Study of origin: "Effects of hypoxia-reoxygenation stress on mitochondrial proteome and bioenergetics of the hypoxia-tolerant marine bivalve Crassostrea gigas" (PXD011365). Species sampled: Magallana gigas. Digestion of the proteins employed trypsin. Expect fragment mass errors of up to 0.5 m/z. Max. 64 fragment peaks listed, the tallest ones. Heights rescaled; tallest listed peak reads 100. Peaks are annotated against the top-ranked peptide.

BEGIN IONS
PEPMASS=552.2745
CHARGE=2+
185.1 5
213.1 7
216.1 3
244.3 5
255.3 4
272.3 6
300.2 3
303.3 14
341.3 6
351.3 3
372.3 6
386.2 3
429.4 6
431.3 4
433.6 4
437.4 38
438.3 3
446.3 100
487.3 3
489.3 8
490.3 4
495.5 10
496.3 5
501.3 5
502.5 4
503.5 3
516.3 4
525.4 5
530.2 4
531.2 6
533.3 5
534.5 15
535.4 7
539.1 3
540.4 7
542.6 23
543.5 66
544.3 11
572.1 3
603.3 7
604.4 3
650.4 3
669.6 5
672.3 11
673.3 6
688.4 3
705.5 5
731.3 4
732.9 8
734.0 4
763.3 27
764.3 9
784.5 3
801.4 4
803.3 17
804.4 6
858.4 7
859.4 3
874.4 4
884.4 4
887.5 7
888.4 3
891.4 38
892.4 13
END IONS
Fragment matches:
y7^2: 446.3
parent-H2O^2: 543.5
y7: 891.4
y6: 763.3
y3: 303.3
y7 isotope: 892.4
y8^2: 495.5
y6 isotope: 764.3
y4: 489.3
y5: 603.3
b7: 858.4
b2: 213.1
b3: 341.3
b4: 501.3
a2: 185.1
b6: 801.4
y5 isotope: 604.4
b7 isotope: 859.4
Call: LVQC[Carbamidomethyl]NWGAR, probability 99%
Elemental formula: C47H74N16O13S; Precursor mass error: +0.2 ppm; Intensity explained: 53%; Bonds covered: 7 of 8; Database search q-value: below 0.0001; Protein: Kyphoscoliosis peptidase (CGI_10015149, K1Q9Z3); Location: 534-542